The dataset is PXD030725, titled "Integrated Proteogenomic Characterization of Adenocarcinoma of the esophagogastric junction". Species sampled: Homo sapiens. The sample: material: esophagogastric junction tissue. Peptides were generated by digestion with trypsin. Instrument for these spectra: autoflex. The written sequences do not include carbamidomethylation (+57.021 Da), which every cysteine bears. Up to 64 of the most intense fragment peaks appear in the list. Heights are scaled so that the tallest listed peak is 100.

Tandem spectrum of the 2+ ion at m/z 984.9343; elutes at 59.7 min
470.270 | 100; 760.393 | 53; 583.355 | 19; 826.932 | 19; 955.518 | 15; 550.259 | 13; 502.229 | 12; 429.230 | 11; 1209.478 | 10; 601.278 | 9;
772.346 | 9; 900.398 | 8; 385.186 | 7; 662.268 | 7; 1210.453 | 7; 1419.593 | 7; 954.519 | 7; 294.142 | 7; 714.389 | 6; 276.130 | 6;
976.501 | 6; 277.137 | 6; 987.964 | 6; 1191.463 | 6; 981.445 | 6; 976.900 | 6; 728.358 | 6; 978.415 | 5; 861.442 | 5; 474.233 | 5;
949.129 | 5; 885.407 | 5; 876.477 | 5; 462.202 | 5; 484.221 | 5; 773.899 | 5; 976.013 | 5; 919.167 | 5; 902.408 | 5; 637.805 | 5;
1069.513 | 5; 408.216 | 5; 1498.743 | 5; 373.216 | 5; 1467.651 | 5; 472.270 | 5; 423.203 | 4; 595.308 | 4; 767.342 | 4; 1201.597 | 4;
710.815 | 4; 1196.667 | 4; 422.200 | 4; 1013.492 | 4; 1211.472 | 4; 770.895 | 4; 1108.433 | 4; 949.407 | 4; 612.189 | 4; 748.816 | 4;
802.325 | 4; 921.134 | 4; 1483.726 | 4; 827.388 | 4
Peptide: ECLVCTGCQTPLAGQQF
Confidence: fairly high
Modifications: only the fixed ones
Calculated monoisotopic mass: 1967.8540 Da
Precursor error: +0.0 ppm
Backbone bonds with an ion: 7 of 16
Source protein: Four and a half LIM domains protein 3 (FHL3, Q13643)
Residues: 184-200
Peaks accounted for:
y2 +QF	294.142
y3 +Q	422.200
y5 +AG	550.259
y7 +PL	760.393
y8 +T	861.442
y13	1467.651
b4	502.229
b5 +C	662.268
b9	1108.433
b10 +T	1209.478
b12 +PL	1419.593
y2-H2O	276.130
y4-NH3	462.202
b4-H2O	484.221
b7-H2O	802.325
b10-H2O	1191.463
a4	474.233